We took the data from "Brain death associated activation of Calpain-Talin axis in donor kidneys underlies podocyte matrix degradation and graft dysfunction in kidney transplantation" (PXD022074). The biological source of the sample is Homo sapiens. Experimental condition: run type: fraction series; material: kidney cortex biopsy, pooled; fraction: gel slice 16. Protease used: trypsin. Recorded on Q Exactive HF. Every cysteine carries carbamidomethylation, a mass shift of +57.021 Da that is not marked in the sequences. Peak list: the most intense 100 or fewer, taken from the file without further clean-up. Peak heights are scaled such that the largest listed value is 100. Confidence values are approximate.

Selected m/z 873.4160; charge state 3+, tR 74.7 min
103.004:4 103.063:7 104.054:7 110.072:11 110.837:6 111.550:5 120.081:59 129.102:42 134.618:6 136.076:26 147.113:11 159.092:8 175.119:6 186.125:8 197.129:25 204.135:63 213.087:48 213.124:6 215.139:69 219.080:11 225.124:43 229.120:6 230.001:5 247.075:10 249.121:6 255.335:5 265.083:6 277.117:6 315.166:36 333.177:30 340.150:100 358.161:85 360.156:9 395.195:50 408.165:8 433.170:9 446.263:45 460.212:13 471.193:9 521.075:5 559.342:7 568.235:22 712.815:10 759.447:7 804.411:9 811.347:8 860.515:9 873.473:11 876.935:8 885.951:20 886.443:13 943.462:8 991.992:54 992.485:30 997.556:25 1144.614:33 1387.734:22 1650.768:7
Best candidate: ELDMFPDYGYGWFHTSLILEGK (prob. 0.99)
Elemental formula: C124H172N26O35S
Monoisotopic mass: 2617.2199 Da
Error: +2.4 ppm
Share of listed intensity explained: 80%
Cleavages seen: 15 of 21
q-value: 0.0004
Protein: D-amino-acid oxidase (DAO, P14920)
Residues: 121-142
Protein's organism: Homo sapiens
Measured neutral mass: 2617.226 Da
Order taken from the database: E1-D3, M4-F5, G9-Y10, G11-W12, S16-L17
Identified fragments: 104.054 -> imm M; 110.072 -> imm H; 120.081 -> imm F; 129.102 -> y1-H2O; 136.076 -> imm Y; 147.113 -> y1; 159.092 -> imm W; 186.125 -> y2-H2O; 204.135 -> y2; 213.087 -> internal PD; 215.139 -> a2; 219.080 -> internal DM-CO; 225.124 -> b2-H2O; 229.120 -> internal LD; 247.075 -> internal DM; 315.166 -> y3-H2O; 333.177 -> y3; 340.150 -> b3-H2O; 358.161 -> b3; 360.156 -> internal FPD; 433.170 -> internal PDYG; 446.263 -> y4; 471.193 -> b4-H2O; 559.342 -> y5; 759.447 -> y7; 804.411 -> y14++; 860.515 -> y8; 876.935 -> y15-H2O++; 885.951 -> y15++; 943.462 -> y16++; 991.992 -> y17++; 992.485 -> y17++ M+1; 997.556 -> y9; 1144.614 -> y10; 1387.734 -> y12